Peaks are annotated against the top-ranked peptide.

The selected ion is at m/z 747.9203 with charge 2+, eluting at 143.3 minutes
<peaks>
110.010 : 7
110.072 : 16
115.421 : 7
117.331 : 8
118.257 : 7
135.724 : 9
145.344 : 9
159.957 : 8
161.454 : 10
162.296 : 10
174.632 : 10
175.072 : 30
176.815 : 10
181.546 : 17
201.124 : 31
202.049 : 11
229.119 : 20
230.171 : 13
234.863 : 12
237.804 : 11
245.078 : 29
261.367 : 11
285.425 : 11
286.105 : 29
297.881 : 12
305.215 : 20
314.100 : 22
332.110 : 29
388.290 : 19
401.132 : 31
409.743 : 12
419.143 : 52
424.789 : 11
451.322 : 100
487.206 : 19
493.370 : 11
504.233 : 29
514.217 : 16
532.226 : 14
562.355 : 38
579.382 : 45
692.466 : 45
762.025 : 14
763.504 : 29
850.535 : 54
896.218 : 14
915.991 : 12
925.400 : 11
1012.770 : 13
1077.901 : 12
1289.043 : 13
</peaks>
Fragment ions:
  451.322 y1 +K[TMTpro]
  579.382 y2 +Q
  692.466 y3 +L
  763.504 y4 +A
  850.535 y5 +S
  175.072 b2 +SS
  419.143 b4 +ED
  532.226 b5 +L
  562.355 y2-NH3
  286.105 b3-H2O
  401.132 b4-H2O
  514.217 b5-H2O
  504.233 a5
  201.124 int(LS)
  229.119 int(DL)
  245.078 int(ED)
  314.100 int(SED-H2O)
  332.110 int(SED)
  305.215 intact tag
Top hit: SSEDLLSALQK[TMTpro] (near certain, 99%)
Modifications: a TMTpro tag on K11
Molecular formula: C58[13C]7H112N14[15N]2O23
Monoisotopic mass: 1493.8262 Da
Precursor mass error: -0.1 ppm
Bonds covered: 8 of 10
Organism: Mus musculus
Measured neutral mass: 1493.826 Da
Order not shown by the fragments: E3-D4

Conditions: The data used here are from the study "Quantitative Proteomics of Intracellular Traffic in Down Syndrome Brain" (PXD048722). This sample is of Mus musculus origin. Sample details: strain: Ts65Dn x B6C3F1 offspring; material: cerebral cortex synaptic fraction; extract: Triton-insoluble synaptic fraction. The digest was prepared with trypsin. The instrument used was Orbitrap Fusion.